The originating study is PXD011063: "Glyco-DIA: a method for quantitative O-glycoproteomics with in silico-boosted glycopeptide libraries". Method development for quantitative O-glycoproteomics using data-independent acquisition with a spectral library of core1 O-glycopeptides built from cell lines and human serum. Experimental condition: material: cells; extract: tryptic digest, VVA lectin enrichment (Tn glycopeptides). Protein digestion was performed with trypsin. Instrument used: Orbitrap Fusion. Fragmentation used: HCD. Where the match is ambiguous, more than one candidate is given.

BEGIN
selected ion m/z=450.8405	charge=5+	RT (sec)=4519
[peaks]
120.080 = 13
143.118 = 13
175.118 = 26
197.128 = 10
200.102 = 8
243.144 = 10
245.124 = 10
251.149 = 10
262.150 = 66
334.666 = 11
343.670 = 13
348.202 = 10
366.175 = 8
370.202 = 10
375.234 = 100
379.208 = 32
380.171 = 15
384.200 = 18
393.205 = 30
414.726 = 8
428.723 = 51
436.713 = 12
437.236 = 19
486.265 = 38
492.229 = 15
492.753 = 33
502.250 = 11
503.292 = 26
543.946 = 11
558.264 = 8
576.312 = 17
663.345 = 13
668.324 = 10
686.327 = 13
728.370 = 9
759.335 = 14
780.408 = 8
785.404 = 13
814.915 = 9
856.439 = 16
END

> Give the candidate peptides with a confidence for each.
GIHHGPSVAQPIHLDSTQLSR (almost certain)

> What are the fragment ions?
a2	143.118
y1	175.118
internal-AQ	200.102
y4-H2O²⁺	243.144
y2-NH3	245.124
internal-IH	251.149
y2	262.150
b7-H2O²⁺	334.666
b7²⁺	343.670
internal-PIH	348.202
internal-HLD	366.175
y3	375.234
b8-H2O²⁺	384.200
b8²⁺	393.205
b9²⁺	428.723
y4-NH3	486.265
b10²⁺	492.753
b5	502.250
y4	503.292
y10-H2O²⁺	576.312
internal-PIHLDS	663.345
b7-H2O	668.324
b15²⁺	780.408
b8	785.404
b16-H2O²⁺	814.915
b9	856.439

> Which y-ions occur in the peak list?
y1, y2, y3 and y4.

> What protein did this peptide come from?
Kinetochore protein Spc24 (SPC24, Q8NBT2), residues 162 to 182.

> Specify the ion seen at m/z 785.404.
mz=785.404; ion=b8; description=the first 8 residues (GIHHGPSV), charge 1+